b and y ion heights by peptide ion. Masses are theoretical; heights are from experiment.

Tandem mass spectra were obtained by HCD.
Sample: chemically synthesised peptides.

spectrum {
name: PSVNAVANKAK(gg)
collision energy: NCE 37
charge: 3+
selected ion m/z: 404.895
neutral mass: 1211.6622
	185.092   45% <b2>
	261.156   25% <y1>
	284.160   27% <b3>
	332.193   24% <y2>
	398.203   85% <b4>
	441.246   44% <b9++>
	460.288   26% <y3>
	469.241   100% <b5>
	574.331   13% <y4>
	645.368   24% <y5>
	744.436   3% <y6>
	815.473   5% <y7>
}

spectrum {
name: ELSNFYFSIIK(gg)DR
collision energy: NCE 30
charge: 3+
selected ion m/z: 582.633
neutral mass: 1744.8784
	175.119   9% <y1>
	243.134   8% <b2>
	266.646   3% <y3++>
	290.146   15% <y2>
	323.188   21% <y4++>
	379.730   7% <y5++>
	423.246   4% <y6++>
	444.209   2% <b4>
	496.780   9% <y7++>
	532.284   69% <y3>
	578.311   6% <y8++>
	591.277   12% <b5>
	645.368   100% <y4>
	651.846   5% <y9++>
	752.383   3% <y11++>
	754.341   5% <b6>
	758.452   30% <y5>
	845.484   69% <y6>
	901.409   2% <b7>
	988.441   2% <b8>
	992.552   46% <y7>
	1155.616   12% <y8>
	1302.684   2% <y9>
}

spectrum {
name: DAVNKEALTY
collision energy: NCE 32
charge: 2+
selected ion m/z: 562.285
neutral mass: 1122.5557
	182.081   100% <y1>
	187.071   47% <b2>
	283.129   86% <y2>
	286.140   12% <b3>
	471.748   6% <b9++>
	724.388   13% <y6>
	728.357   52% <b7>
	838.430   27% <y7>
	841.441   31% <b8>
	937.499   10% <y8>
	942.489   11% <b9>
}

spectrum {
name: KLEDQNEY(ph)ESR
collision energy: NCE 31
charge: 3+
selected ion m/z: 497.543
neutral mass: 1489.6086
	175.119   14% <y1>
	242.186   13% <b2>
	262.151   49% <y2>
	364.682   2% <b6++>
	371.229   26% <b3>
	382.137   4% <y5++>
	391.194   59% <y3>
	429.204   1% <b7++>
	439.158   3% <y6++>
	486.256   28% <b4>
	614.314   18% <b5>
	634.223   100% <y4>
	728.357   18% <b6>
	763.266   28% <y5>
	857.400   10% <b7>
	877.309   12% <y6>
}

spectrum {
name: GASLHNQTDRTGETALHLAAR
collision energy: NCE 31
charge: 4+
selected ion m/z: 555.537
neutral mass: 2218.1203
	129.066   12% <b2>
	175.119   14% <y1>
	216.098   29% <b3>
	246.156   6% <y2>
	284.172   89% <y5++>
	317.193   56% <y3>
	329.182   2% <b4>
	340.714   12% <y6++>
	376.232   2% <y7++>
	426.756   10% <y8++>
	430.277   100% <y4>
	432.577   11% <y12+++>
	466.241   11% <b5>
	504.602   5% <y14+++>
	519.788   5% <y10++>
	540.763   4% <b10++>
	547.289   21% <y15+++>
	567.336   46% <y5>
	570.312   4% <y11++>
	580.284   6% <b6>
	585.303   41% <y16+++>
	591.286   2% <b11++>
	597.291   19% <b17+++>
	630.989   99% <y17+++>
	634.985   5% <b18+++>
	648.363   2% <y12++>
	658.664   1% <b19+++>
	668.684   10% <y18+++>
	680.420   5% <y6>
	684.319   11% <b13++>
	697.695   20% <y19+++>
	708.342   1% <b7>
	734.842   16% <b14++>
	751.457   1% <y7>
	756.400   8% <y14++>
	770.361   38% <b15++>
	820.429   5% <y15++>
	826.903   25% <b16++>
	877.451   14% <y16++>
	924.417   2% <b9>
}

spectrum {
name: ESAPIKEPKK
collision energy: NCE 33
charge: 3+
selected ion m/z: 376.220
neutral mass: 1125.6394
	147.113   42% <y1>
	186.634   30% <y3++>
	275.208   14% <y2>
	315.203   13% <y5++>
	371.745   17% <y6++>
	372.261   95% <y3>
	420.271   100% <y7++>
	455.790   14% <y8++>
	499.306   4% <y9++>
	501.303   20% <y4>
	629.398   61% <y5>
	742.482   34% <y6>
	839.535   12% <y7>
}

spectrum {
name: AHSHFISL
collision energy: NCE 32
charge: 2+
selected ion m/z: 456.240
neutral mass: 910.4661
	110.071   15% <imm H>
	132.102   64% <y1>
	209.103   25% <b2>
	217.101   10% <b4++>
	219.134   83% <y2>
	290.635   27% <b5++>
	296.135   17% <b3>
	347.177   8% <b6++>
	390.693   12% <b7++>
	433.194   97% <b4>
	580.263   100% <b5>
	693.347   18% <b6>
}

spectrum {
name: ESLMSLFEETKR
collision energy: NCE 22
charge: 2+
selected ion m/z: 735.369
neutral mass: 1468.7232
	175.119   20% <y1>
	217.082   13% <b2>
	303.214   6% <y2>
	330.166   57% <b3>
	404.262   17% <y3>
	461.206   16% <b4>
	505.269   16% <y8++>
	533.304   22% <y4>
	548.238   11% <b5>
	570.790   46% <y9++>
	627.332   65% <y10++>
	661.323   13% <b6>
	662.347   47% <y5>
	670.848   37% <y11++>
	808.391   3% <b7>
	809.415   100% <y6>
	922.499   42% <y7>
	1009.531   99% <y8>
	1140.572   40% <y9>
	1253.656   6% <y10>
	1295.619   2% <b11>
}

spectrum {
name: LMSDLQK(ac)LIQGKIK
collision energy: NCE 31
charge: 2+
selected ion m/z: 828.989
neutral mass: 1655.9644
	147.113   35% <y1>
	245.132   57% <b2>
	260.197   34% <y2>
	332.164   5% <b3>
	388.292   6% <y3>
	445.313   68% <y4>
	447.191   36% <b4>
	486.265   20% <b8++>
	560.275   19% <b5>
	573.372   61% <y5>
	605.898   26% <y10++>
	663.411   24% <y11++>
	686.456   71% <y6>
	688.333   6% <b6>
	706.927   85% <y12++>
	772.447   31% <y13++>
	799.540   74% <y7>
	858.439   18% <b7>
	969.646   100% <y8>
	971.523   30% <b8>
	1097.704   43% <y9>
	1210.788   37% <y10>
	1325.815   19% <y11>
	1412.847   81% <y12>
}

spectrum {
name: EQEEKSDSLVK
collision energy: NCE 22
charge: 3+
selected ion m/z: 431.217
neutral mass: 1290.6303
	147.113   21% <y1>
	223.652   5% <y4++>
	246.181   16% <y2>
	258.108   4% <b2>
	324.682   7% <y6++>
	359.265   8% <y3>
	388.729   46% <y7++>
	446.297   32% <y4>
	453.251   48% <y8++>
	517.772   100% <y9++>
	561.324   16% <y5>
	581.801   9% <y10++>
	648.356   18% <y6>
}

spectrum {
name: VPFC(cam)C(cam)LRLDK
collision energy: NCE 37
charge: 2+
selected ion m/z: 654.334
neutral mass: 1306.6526
	147.113   13% <y1>
	197.128   20% <b2>
	262.140   8% <y2>
	344.197   2% <b3>
	375.224   6% <y3>
	482.739   14% <y7++>
	504.228   2% <b4>
	531.325   11% <y4>
	556.273   27% <y8++>
	581.281   1% <b9++>
	604.799   72% <y9++>
	644.409   12% <y5>
	777.342   1% <b6>
	804.440   36% <y6>
	933.443   2% <b7>
	964.470   100% <y7>
	1111.539   92% <y8>
	1161.554   3% <b9>
	1208.591   19% <y9>
}

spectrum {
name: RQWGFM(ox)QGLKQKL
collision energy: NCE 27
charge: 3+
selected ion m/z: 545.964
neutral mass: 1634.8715
	132.102   29% <y1>
	260.197   14% <y2>
	411.689   29% <b6++>
	471.246   14% <b3>
	481.279   29% <y8++>
	516.350   14% <y4>
	528.268   57% <b4>
	675.336   100% <b5>
	686.456   29% <y6>
	688.848   43% <b11++>
	752.896   43% <b12++>
	814.515   14% <y7>
	822.372   29% <b6>
}

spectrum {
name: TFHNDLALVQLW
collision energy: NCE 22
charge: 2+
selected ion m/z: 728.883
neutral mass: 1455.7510
	205.097   35% <y1>
	318.181   67% <y2>
	386.182   1% <b3>
	446.240   36% <y3>
	456.732   13% <b8++>
	506.267   43% <b9++>
	545.308   14% <y4>
	570.296   100% <b10++>
	604.825   2% <y10++>
	615.252   3% <b5>
	626.838   69% <b11++>
	658.392   6% <y5>
	728.336   13% <b6>
	799.373   24% <b7>
	912.457   60% <b8>
	1011.526   74% <b9>
	1139.584   80% <b10>
	1252.668   26% <b11>
}